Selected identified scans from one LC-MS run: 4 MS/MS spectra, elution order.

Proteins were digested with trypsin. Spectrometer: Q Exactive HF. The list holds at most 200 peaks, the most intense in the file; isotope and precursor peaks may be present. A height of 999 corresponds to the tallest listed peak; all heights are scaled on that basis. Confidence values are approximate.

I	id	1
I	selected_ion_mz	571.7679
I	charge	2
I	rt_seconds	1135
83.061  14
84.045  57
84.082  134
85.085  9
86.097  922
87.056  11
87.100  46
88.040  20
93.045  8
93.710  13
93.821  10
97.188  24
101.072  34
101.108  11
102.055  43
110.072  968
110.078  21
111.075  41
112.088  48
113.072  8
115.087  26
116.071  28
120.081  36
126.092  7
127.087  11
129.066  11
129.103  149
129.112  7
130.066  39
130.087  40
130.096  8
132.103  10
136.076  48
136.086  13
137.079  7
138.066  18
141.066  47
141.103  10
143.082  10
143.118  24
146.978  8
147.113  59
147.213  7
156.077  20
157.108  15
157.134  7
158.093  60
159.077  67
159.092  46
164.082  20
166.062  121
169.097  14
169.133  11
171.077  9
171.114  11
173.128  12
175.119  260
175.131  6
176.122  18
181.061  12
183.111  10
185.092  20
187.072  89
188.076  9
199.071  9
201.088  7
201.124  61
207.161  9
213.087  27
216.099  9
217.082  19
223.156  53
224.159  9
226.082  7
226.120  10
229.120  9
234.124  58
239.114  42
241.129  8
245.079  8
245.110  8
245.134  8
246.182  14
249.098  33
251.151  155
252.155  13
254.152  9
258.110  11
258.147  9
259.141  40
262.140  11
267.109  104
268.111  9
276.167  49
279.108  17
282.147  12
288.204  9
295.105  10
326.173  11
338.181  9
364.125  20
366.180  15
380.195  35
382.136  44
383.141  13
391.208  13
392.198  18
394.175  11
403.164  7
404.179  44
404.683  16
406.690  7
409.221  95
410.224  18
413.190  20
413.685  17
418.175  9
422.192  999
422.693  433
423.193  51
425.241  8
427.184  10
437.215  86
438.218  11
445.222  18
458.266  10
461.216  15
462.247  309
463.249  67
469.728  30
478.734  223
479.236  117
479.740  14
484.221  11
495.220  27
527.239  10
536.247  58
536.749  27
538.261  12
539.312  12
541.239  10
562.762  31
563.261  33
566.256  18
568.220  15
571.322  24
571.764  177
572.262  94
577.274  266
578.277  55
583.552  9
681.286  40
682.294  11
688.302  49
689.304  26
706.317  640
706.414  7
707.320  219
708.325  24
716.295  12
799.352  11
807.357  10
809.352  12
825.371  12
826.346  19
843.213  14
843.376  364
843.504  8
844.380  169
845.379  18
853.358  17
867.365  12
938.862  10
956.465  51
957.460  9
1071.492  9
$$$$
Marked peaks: 175.119 y(1) +R, 276.167 y(2) +T, 462.247 y(3) +W, 577.274 y(4) +D, 706.317 y(5) +E, 843.376 y(6) +H, 422.192 y(6)^2+, 956.465 y(7) +I, 478.734 y(7)^2+, 1071.492 y(8) +D, 536.247 y(8)^2+, 187.072 b(2) +AD, 437.215 b(4) +IH, 566.256 b(5) +E, 681.286 b(6) +D, 867.365 b(7) +W, 157.108 y(1)-18, 158.093 y(1)-17, 259.141 y(2)-17, 445.222 y(3)-17, 688.302 y(5)-18, 825.371 y(6)-18, 826.346 y(6)-17, 413.190 y(6)-18^2+, 469.728 y(7)-18^2+, 527.239 y(8)-18^2+, 282.147 b(3)-18, 159.077 a(2), 409.221 a(4), 538.261 a(5), 562.762 p-18^2+, 571.764 p^2+, 201.124 internal DI-28, 217.082 internal ED-28, 223.156 internal IH-28, 229.120 internal DI, 239.114 internal HE-28, 245.079 internal ED, 249.098 internal HE-18, 251.151 internal IH, 267.109 internal HE, 364.125 internal HED-18, 366.180 internal DIH, 380.195 internal IHE, 382.136 internal HED, 403.164 internal DWT, 495.220 internal DIHE, 568.220 internal HEDW, 84.045 imm. E-18, 86.097 imm. L/I, 88.040 imm. D, 102.055 imm. E, 110.072 imm. H, 112.088 imm. R-17, 129.112 imm. R, 159.092 imm. W, 87.100 imm. L/I 13C, 111.075 imm. H 13C, 176.122 y(1) 13C, 188.076 b(2) 13C, 224.159 internal IH-28 13C, 252.155 internal IH 13C, 268.111 internal HE 13C, 383.141 internal HED 13C, 410.224 a(4) 13C, 422.693 y(6)^2+ 13C, 423.193 y(6)^2+ 13C2, 438.218 b(4) 13C, 463.249 y(3) 13C, 479.236 y(7)^2+ 13C, 479.740 y(7)^2+ 13C2, 536.749 y(8)^2+ 13C, 563.261 p-18^2+ 13C, 572.262 p^2+ 13C, 578.277 y(4) 13C, 682.294 b(6) 13C, 689.304 y(5)-18 13C, 707.320 y(5) 13C, 708.325 y(5) 13C2, 844.380 y(6) 13C, 845.379 y(6) 13C2, 957.460 y(7) 13C
Candidate: ADIHEDWTR
Confidence: very high, 99%
Modified residues: none

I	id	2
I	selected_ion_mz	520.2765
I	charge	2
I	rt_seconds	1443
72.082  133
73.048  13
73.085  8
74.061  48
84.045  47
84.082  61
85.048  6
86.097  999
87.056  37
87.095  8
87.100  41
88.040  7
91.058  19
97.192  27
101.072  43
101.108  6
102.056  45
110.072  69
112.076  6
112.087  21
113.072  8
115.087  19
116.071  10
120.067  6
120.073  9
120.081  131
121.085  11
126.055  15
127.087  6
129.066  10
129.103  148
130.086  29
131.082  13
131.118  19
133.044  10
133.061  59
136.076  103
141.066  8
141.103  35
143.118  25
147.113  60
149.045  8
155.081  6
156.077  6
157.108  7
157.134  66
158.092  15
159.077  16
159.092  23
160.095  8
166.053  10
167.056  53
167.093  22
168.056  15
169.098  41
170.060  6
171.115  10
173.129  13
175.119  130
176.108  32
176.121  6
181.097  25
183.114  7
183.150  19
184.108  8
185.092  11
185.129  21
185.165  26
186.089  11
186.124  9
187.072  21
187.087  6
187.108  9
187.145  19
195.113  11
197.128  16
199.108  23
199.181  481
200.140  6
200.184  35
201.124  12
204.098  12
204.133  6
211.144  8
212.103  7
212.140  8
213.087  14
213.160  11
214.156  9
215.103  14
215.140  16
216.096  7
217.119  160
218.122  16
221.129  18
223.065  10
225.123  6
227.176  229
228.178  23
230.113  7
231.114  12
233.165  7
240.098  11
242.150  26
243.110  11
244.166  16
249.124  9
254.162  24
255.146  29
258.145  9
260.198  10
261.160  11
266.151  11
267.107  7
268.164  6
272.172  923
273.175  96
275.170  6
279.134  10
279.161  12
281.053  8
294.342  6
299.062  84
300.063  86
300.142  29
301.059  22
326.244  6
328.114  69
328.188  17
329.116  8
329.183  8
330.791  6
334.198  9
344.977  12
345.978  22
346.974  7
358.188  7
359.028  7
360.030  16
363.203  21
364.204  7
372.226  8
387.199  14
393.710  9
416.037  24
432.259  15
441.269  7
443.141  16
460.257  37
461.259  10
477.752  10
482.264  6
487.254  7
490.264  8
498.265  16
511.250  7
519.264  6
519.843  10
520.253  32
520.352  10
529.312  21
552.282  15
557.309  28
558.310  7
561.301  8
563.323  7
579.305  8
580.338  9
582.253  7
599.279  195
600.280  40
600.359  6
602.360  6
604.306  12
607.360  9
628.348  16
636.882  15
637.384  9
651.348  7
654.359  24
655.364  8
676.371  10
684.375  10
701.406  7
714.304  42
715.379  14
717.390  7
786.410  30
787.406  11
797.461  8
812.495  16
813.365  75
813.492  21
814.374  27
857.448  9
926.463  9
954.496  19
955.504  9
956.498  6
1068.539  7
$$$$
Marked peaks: 175.119 y(1) +R, 272.172 y(2) +P, 387.199 y(3) +D, 599.279 y(5) +PD, 300.142 y(5)^2+, 714.304 y(6) +D, 926.463 y(8) +IV, 227.176 b(2) +II, 326.244 b(3) +V, 441.269 b(4) +D, 157.108 y(1)-18, 158.092 y(1)-17, 254.162 y(2)-18, 255.146 y(2)-17, 582.253 y(5)-17, 199.181 a(2), 185.092 internal DP-28, 185.165 internal IV-28, 187.108 internal VD-28, 213.087 internal DP, 213.160 internal IV, 215.103 internal VD, 328.114 internal DPD, 328.188 internal IVD, 443.141 internal DPDD, 72.082 imm. V, 86.097 imm. L/I, 88.040 imm. D, 112.087 imm. R-17, 73.085 imm. V 13C, 87.100 imm. L/I 13C, 176.121 y(1) 13C, 200.184 a(2) 13C, 228.178 b(2) 13C, 273.175 y(2) 13C, 329.116 internal DPD 13C, 600.280 y(5) 13C
Candidate: IIVDPDDPR
Confidence: very high, 99%
Modified residues: none

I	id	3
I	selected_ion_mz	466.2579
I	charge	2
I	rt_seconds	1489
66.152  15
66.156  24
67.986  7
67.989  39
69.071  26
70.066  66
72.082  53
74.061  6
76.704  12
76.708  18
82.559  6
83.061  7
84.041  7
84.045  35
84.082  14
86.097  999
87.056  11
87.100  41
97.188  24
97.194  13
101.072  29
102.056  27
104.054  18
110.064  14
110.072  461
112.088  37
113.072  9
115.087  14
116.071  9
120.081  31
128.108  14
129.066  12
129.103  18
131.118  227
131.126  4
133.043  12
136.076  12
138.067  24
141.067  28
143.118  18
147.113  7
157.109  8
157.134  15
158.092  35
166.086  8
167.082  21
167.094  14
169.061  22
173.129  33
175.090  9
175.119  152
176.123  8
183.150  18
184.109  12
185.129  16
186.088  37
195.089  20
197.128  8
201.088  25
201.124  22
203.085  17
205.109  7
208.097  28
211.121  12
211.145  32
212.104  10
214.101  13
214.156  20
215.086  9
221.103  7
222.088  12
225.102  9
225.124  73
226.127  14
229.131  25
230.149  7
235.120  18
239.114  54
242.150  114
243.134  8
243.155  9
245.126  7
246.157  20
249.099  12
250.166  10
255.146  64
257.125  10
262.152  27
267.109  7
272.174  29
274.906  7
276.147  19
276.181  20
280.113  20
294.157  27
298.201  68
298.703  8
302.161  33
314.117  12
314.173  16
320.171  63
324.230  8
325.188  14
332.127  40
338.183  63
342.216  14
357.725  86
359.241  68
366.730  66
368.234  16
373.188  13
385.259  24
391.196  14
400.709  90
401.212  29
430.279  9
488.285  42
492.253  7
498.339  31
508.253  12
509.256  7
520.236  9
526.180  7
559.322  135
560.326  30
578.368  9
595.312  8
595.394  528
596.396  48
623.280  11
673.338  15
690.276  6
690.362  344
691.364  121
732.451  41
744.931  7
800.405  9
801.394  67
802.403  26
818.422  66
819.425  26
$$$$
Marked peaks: 175.119 y(1) +R, 246.157 y(2) +A, 430.279 y(4) +IA, 559.322 y(5) +E, 690.362 y(6) +M, 818.422 y(7) +Q, 242.150 b(2) +LQ, 373.188 b(3) +M, 157.109 y(1)-18, 158.092 y(1)-17, 229.131 y(2)-17, 673.338 y(6)-17, 800.405 y(7)-18, 801.394 y(7)-17, 400.709 y(7)-18^2+, 225.124 b(2)-17, 214.156 a(2), 157.134 internal IA-28, 185.129 internal IA, 243.134 internal EI, 314.173 internal EIA, 84.045 imm. E-18, 86.097 imm. L/I, 101.072 imm. Q, 102.056 imm. E, 104.054 imm. M, 112.088 imm. R-17, 87.100 imm. L/I 13C, 176.123 y(1) 13C, 226.127 b(2)-17 13C, 243.155 b(2) 13C, 401.212 y(7)-18^2+ 13C, 560.326 y(5) 13C, 691.364 y(6) 13C, 802.403 y(7)-17 13C, 819.425 y(7) 13C
Candidate: LQMEIAAR
Confidence: high, 95%
Modified residues: none

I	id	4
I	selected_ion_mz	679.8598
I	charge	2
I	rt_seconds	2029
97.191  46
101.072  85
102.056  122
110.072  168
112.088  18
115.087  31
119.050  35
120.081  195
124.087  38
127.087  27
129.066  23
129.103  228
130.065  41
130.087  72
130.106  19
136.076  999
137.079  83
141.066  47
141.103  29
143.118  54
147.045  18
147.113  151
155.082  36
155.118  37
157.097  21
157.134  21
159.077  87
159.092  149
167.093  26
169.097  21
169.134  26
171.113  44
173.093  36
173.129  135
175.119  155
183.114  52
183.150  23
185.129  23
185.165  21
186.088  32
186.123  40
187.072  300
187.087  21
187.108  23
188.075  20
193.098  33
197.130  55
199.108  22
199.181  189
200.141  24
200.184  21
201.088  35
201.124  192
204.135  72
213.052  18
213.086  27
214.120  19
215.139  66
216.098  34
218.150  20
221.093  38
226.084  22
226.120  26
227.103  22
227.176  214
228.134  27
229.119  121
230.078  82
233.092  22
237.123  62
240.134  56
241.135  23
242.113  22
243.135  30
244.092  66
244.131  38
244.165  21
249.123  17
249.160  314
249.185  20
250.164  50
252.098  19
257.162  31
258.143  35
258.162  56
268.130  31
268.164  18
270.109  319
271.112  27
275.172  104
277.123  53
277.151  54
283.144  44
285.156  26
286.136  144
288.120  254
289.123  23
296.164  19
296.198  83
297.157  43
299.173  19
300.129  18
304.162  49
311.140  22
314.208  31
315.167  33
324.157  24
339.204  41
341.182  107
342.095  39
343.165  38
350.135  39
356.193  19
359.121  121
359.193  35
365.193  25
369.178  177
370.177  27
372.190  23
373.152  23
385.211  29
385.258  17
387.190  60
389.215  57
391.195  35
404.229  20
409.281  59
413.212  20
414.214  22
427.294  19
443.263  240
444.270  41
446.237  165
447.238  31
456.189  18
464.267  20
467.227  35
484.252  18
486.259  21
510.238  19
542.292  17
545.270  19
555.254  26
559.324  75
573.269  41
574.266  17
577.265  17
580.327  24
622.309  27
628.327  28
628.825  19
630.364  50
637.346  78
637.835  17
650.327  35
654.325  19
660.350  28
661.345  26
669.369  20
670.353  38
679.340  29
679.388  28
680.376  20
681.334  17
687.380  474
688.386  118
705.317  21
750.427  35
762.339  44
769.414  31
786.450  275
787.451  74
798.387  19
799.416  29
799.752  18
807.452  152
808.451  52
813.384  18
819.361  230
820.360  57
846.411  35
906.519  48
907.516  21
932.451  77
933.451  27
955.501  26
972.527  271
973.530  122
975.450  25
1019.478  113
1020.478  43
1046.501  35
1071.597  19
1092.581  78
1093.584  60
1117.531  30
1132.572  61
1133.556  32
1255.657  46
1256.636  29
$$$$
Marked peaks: 147.113 y(1) +K, 204.135 y(2) +G, 275.172 y(3) +A, 389.215 y(4) +N, 446.237 y(5) +G, 559.324 y(6) +L, 630.364 y(7) +A, 687.380 y(8) +G, 786.450 y(9) +V, 972.527 y(10) +W, 1071.597 y(11) +V, 187.072 b(2) +GE, 288.120 b(3) +T, 387.190 b(4) +V, 573.269 b(5) +W, 129.103 y(1)-18, 130.087 y(1)-17, 186.123 y(2)-18, 187.108 y(2)-17, 257.162 y(3)-18, 258.143 y(3)-17, 372.190 y(4)-17, 542.292 y(6)-17, 670.353 y(8)-17, 385.211 y(9)-17^2+, 955.501 y(10)-17, 270.109 b(3)-18, 369.178 b(4)-18, 555.254 b(5)-18, 654.325 b(6)-18, 159.077 a(2), 359.193 a(4), 545.270 a(5), 228.134 internal VGA, 285.156 internal LGN, 299.173 internal GALG, 300.129 internal GNAG, 356.193 internal ALGN, 414.214 internal WVGA, 102.056 imm. E, 159.092 imm. W, 130.106 y(1)-18 13C, 188.075 b(2) 13C, 271.112 b(3)-18 13C, 289.123 b(3) 13C, 370.177 b(4)-18 13C, 447.238 y(5) 13C, 688.386 y(8) 13C, 787.451 y(9) 13C, 973.530 y(10) 13C
Candidate: GETVWVGALGNAGK
Confidence: very high, 99%
Modified residues: none